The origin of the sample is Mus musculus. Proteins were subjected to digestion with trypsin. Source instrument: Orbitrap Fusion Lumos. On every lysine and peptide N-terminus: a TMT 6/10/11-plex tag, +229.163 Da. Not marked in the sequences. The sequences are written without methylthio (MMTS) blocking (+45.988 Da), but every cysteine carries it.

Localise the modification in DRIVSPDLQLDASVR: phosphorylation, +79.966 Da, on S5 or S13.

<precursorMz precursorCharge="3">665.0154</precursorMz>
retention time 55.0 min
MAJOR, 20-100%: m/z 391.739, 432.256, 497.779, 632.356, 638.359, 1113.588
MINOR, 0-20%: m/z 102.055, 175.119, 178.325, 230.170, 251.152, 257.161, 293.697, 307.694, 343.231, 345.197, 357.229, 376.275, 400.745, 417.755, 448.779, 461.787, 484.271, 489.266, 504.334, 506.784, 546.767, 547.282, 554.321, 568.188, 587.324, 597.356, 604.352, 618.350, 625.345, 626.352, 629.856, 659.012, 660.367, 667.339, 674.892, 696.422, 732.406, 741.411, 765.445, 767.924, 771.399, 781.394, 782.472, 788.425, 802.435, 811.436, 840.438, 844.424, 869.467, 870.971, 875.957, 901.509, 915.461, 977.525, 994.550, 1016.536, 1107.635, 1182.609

Agreement with y(4)+ at 432.256, y(8)+ at 901.509 and y(10)+ at 1113.588 is found for S5 but not for S13. S5 bears the modification, and the peptide is DRIVS(ph)PDLQLDASVR.

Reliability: 99%
Assigned peaks:
mz,ion
175.119,y(1)+
432.256,y(4)+
547.282,y(5)+
660.367,y(6)+
788.425,y(7)+
901.509,y(8)+
1016.536,y(9)+
1113.588,y(10)+
345.197,b(1)+
251.152,b(2)++
307.694,b(3)++
357.229,b(4)++
546.767,b(7)++
667.339,b(9)++
781.394,b(11)++
257.161,y(2)-NH3+
771.399,y(7)-NH3+
1182.609,y(11)-H3PO4+
484.271,b(2)-NH3+
597.356,b(3)-NH3+
696.422,b(4)-NH3+
782.472,b(5)-H3PO4+
391.739,b(5)-H3PO4++
994.550,b(7)-H3PO4+
497.779,b(7)-H3PO4++
1107.635,b(8)-H3PO4+
554.321,b(8)-H3PO4++
618.350,b(9)-H3PO4++
674.892,b(10)-H3PO4++
732.406,b(11)-H3PO4++
767.924,b(12)-H3PO4++
811.436,b(13)-H3PO4++
632.356,precursor-H3PO4+++
659.012,precursor-H2O+++
230.170,tag ion